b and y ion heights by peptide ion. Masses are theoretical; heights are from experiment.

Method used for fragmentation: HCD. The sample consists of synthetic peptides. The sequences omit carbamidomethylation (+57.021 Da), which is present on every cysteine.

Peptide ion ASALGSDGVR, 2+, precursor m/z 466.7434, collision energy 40
159.076	153	b2
175.119	239	y1
230.114	74	b3
274.187	6	y2
331.209	700	y3
446.236	57	y4
533.268	136	y5
590.289	999	y6
703.373	353	y7
774.410	163	y8
861.442	28	y9

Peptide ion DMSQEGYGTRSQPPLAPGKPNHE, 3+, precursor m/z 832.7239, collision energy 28
148.060	25	y1
247.075	223	b2
285.119	77	y2
334.107	102	b3
389.696	250	y7++
425.214	57	y8++
462.165	38	b4
496.215	244	y4
530.283	79	y10++
578.809	999	y11++
591.208	116	b5
624.310	18	y5
670.780	66	b12++
681.331	62	y6
719.307	65	b13++
764.405	28	y14++
767.833	34	b14++
778.384	663	y7
811.293	27	b7
814.929	24	y15++
824.375	69	b15++
843.440	285	y16++
849.421	173	y8
859.894	33	b16++
924.971	142	y17++
953.482	527	y18++
962.505	59	y9
1018.003	329	y19++
1059.558	185	y10
1082.032	84	y20++
1125.549	236	y21++
1156.611	194	y11
1340.554	233	b12

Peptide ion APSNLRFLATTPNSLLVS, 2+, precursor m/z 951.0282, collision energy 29
169.097	25	b2
205.118	92	y2
256.129	36	b3
318.202	43	y3
370.172	34	b4
431.286	14	y4
483.256	59	b5
485.777	8	b9++
536.301	24	b10++
586.825	86	b11++
635.351	24	b12++
639.357	91	b6
692.373	236	b13++
729.414	270	y7
735.889	903	b14++
786.426	74	b7
792.431	709	b15++
830.462	86	y8
848.973	624	b16++
898.507	169	b17++
899.510	470	b8
931.509	20	y9
970.547	348	b9
1002.547	16	y10
1071.595	373	b10
1172.642	999	b11
1383.738	70	b13
1418.800	16	y13
1470.770	61	b14
1583.854	130	b15
1696.938	51	b16
1732.959	11	y16

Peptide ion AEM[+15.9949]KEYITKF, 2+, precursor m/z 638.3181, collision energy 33
166.086	361	y1
201.087	320	b2
294.181	999	y2
348.122	183	b3
395.229	277	y3
476.217	126	b4
538.278	186	y8++
605.260	313	b5
671.376	147	y5
768.323	435	b6
800.419	250	y6
881.407	217	b7
928.514	133	y7